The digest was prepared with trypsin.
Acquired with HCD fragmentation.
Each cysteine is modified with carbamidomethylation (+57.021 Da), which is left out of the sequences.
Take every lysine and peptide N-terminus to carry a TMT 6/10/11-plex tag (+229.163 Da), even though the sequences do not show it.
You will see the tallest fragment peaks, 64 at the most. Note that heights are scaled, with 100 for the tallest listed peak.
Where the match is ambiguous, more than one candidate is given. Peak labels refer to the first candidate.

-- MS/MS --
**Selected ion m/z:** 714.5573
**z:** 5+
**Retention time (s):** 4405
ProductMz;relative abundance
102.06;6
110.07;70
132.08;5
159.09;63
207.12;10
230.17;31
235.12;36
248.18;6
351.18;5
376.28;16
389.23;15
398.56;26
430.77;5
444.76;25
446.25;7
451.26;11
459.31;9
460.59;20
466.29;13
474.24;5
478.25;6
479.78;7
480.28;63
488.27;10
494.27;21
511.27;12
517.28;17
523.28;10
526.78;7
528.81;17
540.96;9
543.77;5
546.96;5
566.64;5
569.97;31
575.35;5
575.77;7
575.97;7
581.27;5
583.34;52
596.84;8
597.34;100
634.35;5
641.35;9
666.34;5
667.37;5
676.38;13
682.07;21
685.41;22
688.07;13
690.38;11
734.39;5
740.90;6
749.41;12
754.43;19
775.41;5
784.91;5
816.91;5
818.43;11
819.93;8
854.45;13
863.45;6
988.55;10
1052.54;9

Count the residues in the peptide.
26 amino acid residues.

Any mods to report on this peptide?
Yes, specifically phosphorylation on S22 and oxidation on M25.

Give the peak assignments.
376.28,y1
749.41,y4
575.77,y7++
474.24,b2
444.76,b4++
480.28,b5++
528.81,b6++
597.34,b7++
398.56,b7+++
690.38,b8++
460.59,b8+++
740.90,b9++
494.27,b9+++
523.28,b10+++
819.93,b11++
546.96,b11+++
863.45,b12++
575.97,b12+++
459.31,y2-CH4SO
634.35,y3-H2O
685.41,y4-CH4SO
818.43,y5-H3PO4
478.25,y6-H3PO4++
1052.54,y7-H3PO4
526.78,y7-H3PO4++
543.77,y7-CH4SO++
666.34,y10-H3PO4++
816.91,y13-H3PO4++
775.41,b10-H2O++
854.45,b12-H2O++
446.25,a2
207.12,int PH-CO
235.12,int PH
351.18,int AAAH
102.06,imm E
110.07,imm H
159.09,imm W
230.17,tag ion

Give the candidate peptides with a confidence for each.
DEGKAPHWTSASLTEAAAHPHS[+79.9663]PEM[+15.9949]K (0.99)

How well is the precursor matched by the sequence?
The mass error is +2.1 ppm, as the calculated m/z is 714.5558.

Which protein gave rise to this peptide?
Microtubule-associated protein 2 (Map2, P20357), residues 7 to 32.